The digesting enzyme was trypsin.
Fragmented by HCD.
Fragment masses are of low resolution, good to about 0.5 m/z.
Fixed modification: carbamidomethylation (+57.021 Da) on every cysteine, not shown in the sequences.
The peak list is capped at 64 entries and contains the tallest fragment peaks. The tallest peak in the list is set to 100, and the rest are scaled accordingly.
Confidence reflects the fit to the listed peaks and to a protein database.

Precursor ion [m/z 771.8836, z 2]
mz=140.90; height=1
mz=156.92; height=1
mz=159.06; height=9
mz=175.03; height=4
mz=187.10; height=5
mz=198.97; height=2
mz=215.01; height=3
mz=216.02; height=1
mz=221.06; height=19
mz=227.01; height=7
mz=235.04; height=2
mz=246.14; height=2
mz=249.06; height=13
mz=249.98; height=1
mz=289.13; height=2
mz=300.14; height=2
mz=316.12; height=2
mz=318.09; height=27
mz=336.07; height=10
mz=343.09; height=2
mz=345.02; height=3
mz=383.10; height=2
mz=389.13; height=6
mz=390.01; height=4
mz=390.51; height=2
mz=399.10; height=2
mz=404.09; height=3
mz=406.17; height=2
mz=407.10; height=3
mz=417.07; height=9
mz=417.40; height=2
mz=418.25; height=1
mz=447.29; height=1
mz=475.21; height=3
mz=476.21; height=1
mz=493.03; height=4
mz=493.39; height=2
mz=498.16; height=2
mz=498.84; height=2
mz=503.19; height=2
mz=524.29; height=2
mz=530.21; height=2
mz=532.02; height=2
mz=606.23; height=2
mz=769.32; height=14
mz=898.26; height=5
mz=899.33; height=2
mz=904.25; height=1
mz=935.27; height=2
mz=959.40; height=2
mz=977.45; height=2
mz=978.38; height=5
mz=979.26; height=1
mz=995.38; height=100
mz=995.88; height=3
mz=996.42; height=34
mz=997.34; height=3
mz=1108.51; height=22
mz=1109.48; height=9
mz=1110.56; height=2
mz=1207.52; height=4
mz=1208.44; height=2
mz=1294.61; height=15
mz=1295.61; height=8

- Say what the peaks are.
  y1: 175.03
a2: 221.06
b2: 249.06
b3-H2O: 318.09
b3: 336.07
y3-NH3: 389.13
y3: 406.17
a4: 407.10
b4-H2O: 417.07
y4-H2O: 475.21
y4: 493.03
y5: 606.23
y6: 769.32
y7: 898.26
y7 isotope: 899.33
y8-H2O: 977.45
y8-NH3: 978.38
y8-NH3 isotope: 979.26
y8: 995.38
y9: 1108.51
y9 isotope: 1109.48
y10: 1207.52
y10 isotope: 1208.44
y11: 1294.61
y11 isotope: 1295.61

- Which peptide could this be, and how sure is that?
  * TFSVLPEYLSCAR (secure)

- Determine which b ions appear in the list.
  b2 and b3.

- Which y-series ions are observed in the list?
  y1, y3, y4, y5, y6, y7, y8, y9, y10 and y11.

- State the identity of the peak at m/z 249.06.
  Ion: b2. m/z: 249.06. Corresponds to the first 2 residues (TF), charge 1+.